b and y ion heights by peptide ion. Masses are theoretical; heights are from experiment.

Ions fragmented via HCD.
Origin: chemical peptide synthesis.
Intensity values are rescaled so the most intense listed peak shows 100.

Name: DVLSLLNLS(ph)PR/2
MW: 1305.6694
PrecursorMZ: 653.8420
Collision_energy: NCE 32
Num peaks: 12
175.12 21 y1
215.10 100 b2
272.17 85 y2
328.19 25 b3
415.22 14 b4
439.17 15 y3
552.25 8 y4
666.30 28 y5
779.38 38 y6
892.47 15 y7
979.50 32 y8
1092.58 16 y9

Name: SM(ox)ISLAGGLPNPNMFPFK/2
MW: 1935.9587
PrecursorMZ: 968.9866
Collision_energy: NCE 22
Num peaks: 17
348.16 5 b3
391.23 34 y3
435.19 4 b4
538.30 15 y4
619.31 17 b6
733.35 5 b8
846.44 47 b9
1057.53 5 b11
1091.53 100 y9
1204.62 7 y10
1261.64 13 y11
1318.66 47 y12
1389.70 23 y13
1399.67 7 b14
1502.78 5 y14
1546.74 13 b15
1589.81 8 y15

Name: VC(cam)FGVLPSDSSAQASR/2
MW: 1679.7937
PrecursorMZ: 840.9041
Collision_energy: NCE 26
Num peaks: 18
260.11 11 b2
333.19 2 y3
407.17 2 b3
464.20 15 b4
503.23 2 y10 2+
559.78 4 y11 2+
563.26 16 b5
676.35 16 b6
706.35 9 y7
711.35 4 y14 2+
791.37 1 y15 2+
821.37 2 y8
908.41 3 y9
1005.46 100 y10
1118.54 32 y11
1217.61 3 y12
1274.63 8 y13
1421.70 5 y14

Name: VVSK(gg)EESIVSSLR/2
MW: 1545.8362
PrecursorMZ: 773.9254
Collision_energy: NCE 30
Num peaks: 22
175.12 10 y1
199.14 19 b2
286.18 4 b3
288.20 4 y2
375.24 10 y3
462.27 43 y4
528.31 5 b4
561.34 41 y5
631.34 28 y10 2+
657.36 8 b5
674.42 19 y6
674.86 89 y11 2+
724.39 14 y12 2+
761.45 47 y7
786.40 5 b6
873.43 2 b7
890.49 61 y8
986.52 5 b8
1019.54 100 y9
1085.58 4 b9
1261.67 10 y10
1348.71 41 y11

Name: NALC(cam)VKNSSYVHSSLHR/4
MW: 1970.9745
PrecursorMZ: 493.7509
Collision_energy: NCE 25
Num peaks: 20
175.12 3 y1
186.09 9 b2
299.17 3 b3
368.70 7 y6 2+
418.23 3 y7 2+
472.24 6 y12 3+
499.76 7 y8 2+
505.27 9 y13 3+
512.29 1 y4
543.28 7 y9 2+
558.61 56 y14 3+
586.79 5 y10 2+
596.31 100 y15 3+
599.33 7 y5
599.96 1 b16 3+
619.98 39 y16 3+
643.82 12 y11 2+
707.86 5 y12 2+
736.38 4 y6
757.40 5 y13 2+

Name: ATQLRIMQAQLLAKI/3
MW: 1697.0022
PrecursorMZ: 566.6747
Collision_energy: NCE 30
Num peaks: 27
132.10 27 y1
173.09 47 b2
260.20 48 y2
279.20 6 y5 2+
285.67 11 b5 2+
301.15 7 b3
331.23 27 y3
378.75 6 y7 2+
407.73 6 b7 2+
444.32 42 y4
471.76 22 b8 2+
507.28 18 b9 2+
557.40 47 y5
570.34 15 b5
571.31 16 b10 2+
627.85 18 b11 2+
642.89 26 y11 2+
683.42 24 b6
685.46 21 y6
699.44 57 y12 2+
756.50 31 y7
763.47 100 y13 2+
813.99 16 y14 2+
884.56 13 y8
942.52 13 b8
1013.56 19 b9
1141.61 13 b10

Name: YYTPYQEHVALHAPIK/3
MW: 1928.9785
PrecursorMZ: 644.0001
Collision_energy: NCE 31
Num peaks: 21
147.11 13 y1
260.20 2 y2
327.13 40 b2
357.25 38 y3
428.18 11 b3
428.29 16 y4
493.30 2 y9 2+
565.35 9 y5
621.85 8 y11 2+
626.79 2 b10 2+
678.43 5 y6
703.38 22 y12 2+
749.47 19 y7
751.91 100 y13 2+
802.43 83 y14 2+
848.54 9 y8
883.96 11 y15 2+
985.59 9 y9
1114.64 7 y10
1242.70 5 y11
1405.76 1 y12

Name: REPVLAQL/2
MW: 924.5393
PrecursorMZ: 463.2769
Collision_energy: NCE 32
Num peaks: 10
132.10 13 y1
260.16 5 y2
286.15 6 b2
298.18 3 b5 2+
333.70 4 b6 2+
383.20 2 b3
482.27 57 b4
595.36 100 b5
666.39 63 b6
794.45 21 b7

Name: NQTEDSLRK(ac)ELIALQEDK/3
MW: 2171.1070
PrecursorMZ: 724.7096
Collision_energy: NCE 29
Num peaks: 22
147.11 5 y1
243.11 33 b2
262.14 11 y2
344.16 5 b3
391.18 6 y3
519.24 9 y4
557.78 3 b9 2+
622.30 5 b10 2+
632.33 13 y5
678.84 3 b11 2+
692.89 6 y11 2+
703.36 31 y6
749.44 5 y12 2+
792.95 16 y13 2+
816.45 18 y7
850.46 20 y14 2+
914.99 33 y15 2+
929.53 8 y8
965.51 100 y16 2+
1013.51 2 b17 2+
1058.57 2 y9
1228.68 4 y10

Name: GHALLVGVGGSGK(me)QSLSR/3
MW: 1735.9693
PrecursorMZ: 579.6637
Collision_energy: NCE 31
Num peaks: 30
175.12 5 y1
195.09 75 b2
262.15 2 y2
266.12 52 b3
375.24 1 y3
379.21 21 b4
395.23 1 y7 2+
438.75 1 y8 2+
462.27 3 y4
467.26 4 y9 2+
492.29 12 b5
495.77 21 y10 2+
545.30 11 y11 2+
573.81 73 y12 2+
590.33 6 y5
591.36 7 b6
623.35 80 y13 2+
648.38 4 b7
679.89 67 y14 2+
732.44 1 y6
736.43 61 y15 2+
747.45 1 b8
771.95 100 y16 2+
789.46 4 y7
876.49 3 y8
933.51 5 y9
990.53 26 y10
1089.60 4 y11
1146.62 19 y12
1245.69 5 y13

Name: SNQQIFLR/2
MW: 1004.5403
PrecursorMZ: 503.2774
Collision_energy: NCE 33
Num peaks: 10
175.12 72 y1
202.08 26 b2
288.20 28 y2
330.14 19 b3
435.27 100 y3
458.20 9 b4
548.36 82 y4
571.28 3 b5
676.41 83 y5
804.47 66 y6

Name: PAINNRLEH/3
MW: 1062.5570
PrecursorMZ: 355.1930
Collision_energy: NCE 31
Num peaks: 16
156.08 100 y1
169.10 15 b2
282.18 2 b3
285.12 5 y2
333.69 5 b6 2+
334.68 1 y5 2+
391.70 17 y6 2+
398.20 2 y3
448.24 19 y7 2+
454.75 2 b8 2+
483.76 23 y8 2+
510.27 1 b5
554.30 3 y4
668.35 8 y5
782.39 40 y6
895.47 2 y7